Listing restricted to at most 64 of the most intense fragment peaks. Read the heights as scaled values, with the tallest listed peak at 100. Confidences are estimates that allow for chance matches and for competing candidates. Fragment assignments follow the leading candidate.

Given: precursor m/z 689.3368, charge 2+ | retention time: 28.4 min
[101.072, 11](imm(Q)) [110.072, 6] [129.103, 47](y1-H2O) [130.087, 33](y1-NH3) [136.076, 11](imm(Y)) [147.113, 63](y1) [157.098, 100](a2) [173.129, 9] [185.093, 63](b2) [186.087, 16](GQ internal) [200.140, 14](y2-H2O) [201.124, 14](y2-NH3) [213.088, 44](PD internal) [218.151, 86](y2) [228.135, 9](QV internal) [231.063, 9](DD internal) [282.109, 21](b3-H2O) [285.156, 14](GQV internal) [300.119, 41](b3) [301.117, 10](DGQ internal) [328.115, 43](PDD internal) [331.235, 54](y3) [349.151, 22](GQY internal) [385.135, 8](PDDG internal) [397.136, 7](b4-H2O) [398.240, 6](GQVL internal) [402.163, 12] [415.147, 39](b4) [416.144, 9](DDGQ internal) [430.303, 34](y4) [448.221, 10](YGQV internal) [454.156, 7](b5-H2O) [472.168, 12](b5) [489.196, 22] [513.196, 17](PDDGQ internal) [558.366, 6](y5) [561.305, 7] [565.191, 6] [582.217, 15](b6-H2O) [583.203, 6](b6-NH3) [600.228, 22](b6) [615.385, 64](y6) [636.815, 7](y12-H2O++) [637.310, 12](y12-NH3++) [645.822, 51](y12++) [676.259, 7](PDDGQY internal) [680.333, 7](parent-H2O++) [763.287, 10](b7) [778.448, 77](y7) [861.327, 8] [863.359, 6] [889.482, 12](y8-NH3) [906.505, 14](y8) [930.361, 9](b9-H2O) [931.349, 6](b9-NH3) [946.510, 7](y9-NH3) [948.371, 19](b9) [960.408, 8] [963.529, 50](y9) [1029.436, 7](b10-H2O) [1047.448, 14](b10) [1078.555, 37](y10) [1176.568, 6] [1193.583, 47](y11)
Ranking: {"SPDDGQYGQVLAK": 0.99}
Chemical formula: C59H92N16O22
Calculated mass: 1376.6572 Da
Mass error: +1.3 ppm
Explained intensity: 94%
Cleavages seen: 12 of 12
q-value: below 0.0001
Taxon: Gibberella zeae
Residues the ladder does not order: none

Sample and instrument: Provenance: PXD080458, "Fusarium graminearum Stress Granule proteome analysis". The sample material stems from Fusarium graminearum. Conditions of this sample: extract: stress granule-enriched fraction. The protease used was trypsin. Instrument for these spectra: Q Exactive.